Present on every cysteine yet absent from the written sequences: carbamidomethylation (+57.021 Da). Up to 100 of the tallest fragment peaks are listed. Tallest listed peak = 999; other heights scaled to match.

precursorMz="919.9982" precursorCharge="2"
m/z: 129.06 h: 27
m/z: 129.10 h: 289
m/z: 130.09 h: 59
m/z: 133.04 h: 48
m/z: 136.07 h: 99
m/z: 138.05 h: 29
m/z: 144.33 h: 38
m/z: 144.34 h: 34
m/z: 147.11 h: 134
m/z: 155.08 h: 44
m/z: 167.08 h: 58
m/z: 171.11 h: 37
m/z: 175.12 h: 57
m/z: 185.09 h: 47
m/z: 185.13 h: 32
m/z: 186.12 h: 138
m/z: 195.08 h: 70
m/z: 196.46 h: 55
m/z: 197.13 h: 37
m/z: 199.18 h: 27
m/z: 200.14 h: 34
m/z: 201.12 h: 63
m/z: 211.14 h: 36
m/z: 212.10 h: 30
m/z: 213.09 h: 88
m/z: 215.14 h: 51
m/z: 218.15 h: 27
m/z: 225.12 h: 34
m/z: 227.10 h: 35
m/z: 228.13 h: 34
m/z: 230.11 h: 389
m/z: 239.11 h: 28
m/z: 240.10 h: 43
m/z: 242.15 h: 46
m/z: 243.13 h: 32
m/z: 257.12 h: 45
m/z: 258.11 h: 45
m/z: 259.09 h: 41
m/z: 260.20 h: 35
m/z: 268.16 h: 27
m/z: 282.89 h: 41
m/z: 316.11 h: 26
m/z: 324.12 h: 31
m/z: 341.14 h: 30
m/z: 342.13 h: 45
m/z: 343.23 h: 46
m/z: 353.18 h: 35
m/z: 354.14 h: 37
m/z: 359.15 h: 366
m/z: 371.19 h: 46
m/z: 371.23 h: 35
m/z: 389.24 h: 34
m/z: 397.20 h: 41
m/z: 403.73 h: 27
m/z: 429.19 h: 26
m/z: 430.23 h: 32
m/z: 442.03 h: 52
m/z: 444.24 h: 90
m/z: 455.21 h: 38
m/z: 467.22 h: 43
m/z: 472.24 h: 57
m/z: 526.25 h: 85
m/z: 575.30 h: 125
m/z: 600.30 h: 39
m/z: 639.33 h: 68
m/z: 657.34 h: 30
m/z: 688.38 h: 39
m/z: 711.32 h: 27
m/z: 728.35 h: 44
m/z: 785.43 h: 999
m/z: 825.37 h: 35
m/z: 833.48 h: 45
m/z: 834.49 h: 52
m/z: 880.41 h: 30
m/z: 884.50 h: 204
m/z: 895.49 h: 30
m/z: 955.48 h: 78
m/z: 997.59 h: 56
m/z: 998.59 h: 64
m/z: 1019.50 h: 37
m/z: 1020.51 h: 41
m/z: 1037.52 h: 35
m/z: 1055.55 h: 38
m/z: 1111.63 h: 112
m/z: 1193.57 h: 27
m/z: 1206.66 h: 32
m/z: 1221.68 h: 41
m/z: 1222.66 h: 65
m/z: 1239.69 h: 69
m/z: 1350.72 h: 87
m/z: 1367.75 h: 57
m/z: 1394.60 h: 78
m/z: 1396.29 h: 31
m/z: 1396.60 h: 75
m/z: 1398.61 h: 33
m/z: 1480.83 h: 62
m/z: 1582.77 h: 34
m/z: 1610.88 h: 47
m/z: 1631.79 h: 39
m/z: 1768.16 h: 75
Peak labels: 129.10 -> y1-H2O; 130.09 -> y1-NH3; 147.11 -> y1; 171.11 -> int LG; 197.13 -> int VP; 200.14 -> int NL-CO; 211.14 -> int PL; 212.10 -> b2-H2O; 213.09 -> b2-NH3; 215.14 -> int EI-CO; 225.12 -> int EI-H2O; 228.13 -> int NL; 230.11 -> b2; 240.10 -> int QE-H2O; 242.15 -> int IQ; 243.13 -> int EI; 257.12 -> int QQ; 258.11 -> int QE; 259.09 -> int EE; 260.20 -> y2; 268.16 -> int PLG; 316.11 -> int GEE; 341.14 -> b3-H2O; 342.13 -> b3-NH3; 353.18 -> int QEI-H2O; 359.15 -> b3; 371.19 -> int QEI; 371.23 -> y3-H2O; 389.24 -> y3; 397.20 -> int PLGE; 429.19 -> int LGEE; 444.24 -> a4; 455.21 -> b4-NH3; 472.24 -> b4; 526.25 -> int PLGEE; 575.30 -> y5; 600.30 -> b5; 639.33 -> int PLGEEL; 688.38 -> y6; 711.32 -> b6-NH3; 728.35 -> b6; 785.43 -> y7; 825.37 -> b7-NH3; 884.50 -> y8; 955.48 -> b8; 997.59 -> y9; 998.59 -> y9 isotope; 1037.52 -> b9-NH3; 1111.63 -> y10; 1221.68 -> y11-H2O; 1222.66 -> y11-NH3; 1239.69 -> y11; 1350.72 -> y12-NH3; 1367.75 -> y12; 1480.83 -> y13
Proposed sequence: TQEIQQNLVPLGEELK (99%)
PTMs: none
Theoretical neutral mass: 1837.9785 Da
Precursor error: +1.8 ppm
Intensity explained: 70%
Bond coverage: 13 of 15
Taxon: Sparus aurata
Observed mass: 1837.982 Da

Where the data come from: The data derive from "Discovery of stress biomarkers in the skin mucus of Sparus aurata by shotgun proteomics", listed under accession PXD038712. The sample is from Sparus aurata. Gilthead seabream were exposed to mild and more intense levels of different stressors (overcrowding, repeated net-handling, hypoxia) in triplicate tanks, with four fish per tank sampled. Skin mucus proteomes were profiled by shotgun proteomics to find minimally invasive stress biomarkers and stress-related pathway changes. Experimental condition: material: skin mucus; treatment: hypoxia. Cleaved with trypsin. Analysis was carried out on Q Exactive.